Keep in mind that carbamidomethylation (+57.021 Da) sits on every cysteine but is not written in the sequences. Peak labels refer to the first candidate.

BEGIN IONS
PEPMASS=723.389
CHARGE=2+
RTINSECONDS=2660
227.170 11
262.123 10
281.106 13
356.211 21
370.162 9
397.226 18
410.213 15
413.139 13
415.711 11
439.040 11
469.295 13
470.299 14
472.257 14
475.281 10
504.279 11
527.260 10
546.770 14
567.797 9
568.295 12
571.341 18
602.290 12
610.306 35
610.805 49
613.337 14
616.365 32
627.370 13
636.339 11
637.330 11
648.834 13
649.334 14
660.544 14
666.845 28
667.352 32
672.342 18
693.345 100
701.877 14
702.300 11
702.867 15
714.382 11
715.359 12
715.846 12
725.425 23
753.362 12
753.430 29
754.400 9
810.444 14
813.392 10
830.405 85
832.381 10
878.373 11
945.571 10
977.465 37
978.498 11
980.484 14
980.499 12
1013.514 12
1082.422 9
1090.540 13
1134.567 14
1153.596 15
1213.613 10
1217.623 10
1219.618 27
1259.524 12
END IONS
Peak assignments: {"227.17": "b2", "356.21": "b3", "415.71": "y8²⁺", "469.30": "b4", "527.26": "int. ELFH", "567.80": "b11-H2O²⁺", "568.30": "b11-H2O²⁺ isotope", "610.31": "y11²⁺", "610.81": "y11²⁺ isotope", "616.37": "b5", "636.34": "y6", "666.85": "y12²⁺", "667.35": "y12²⁺ isotope", "693.35": "y7", "714.38": "p-H2O²⁺", "725.43": "a6", "753.43": "b6", "810.44": "b7", "813.39": "y8-NH3", "830.41": "y8", "977.47": "y9", "1090.54": "y10", "1134.57": "b11-H2O", "1219.62": "y11"}
Candidates:
- ILELFHGPTGSFK 0.99
Modified residues: none; Molecular formula: C69H104N16O18; Share of listed intensity explained: 56%; Bond coverage: 7 of 12; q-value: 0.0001; Measured neutral mass: 1444.763 Da; Specificity: one end was not made by the enzyme

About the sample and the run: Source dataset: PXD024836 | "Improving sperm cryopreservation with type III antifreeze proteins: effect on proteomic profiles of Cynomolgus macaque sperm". Washed sperm were sonicated in lysis buffer, and protein was quantified by BCA and digested with trypsin. Peptides were separated on a 25 cm C18 column with a nanoElute UHPLC and analysed label-free on a timsTOF Pro in PASEF mode. Experimental condition: organism: Macaca fascicularis; material: sperm. Enzyme: trypsin. The instrument was timsTOF Pro.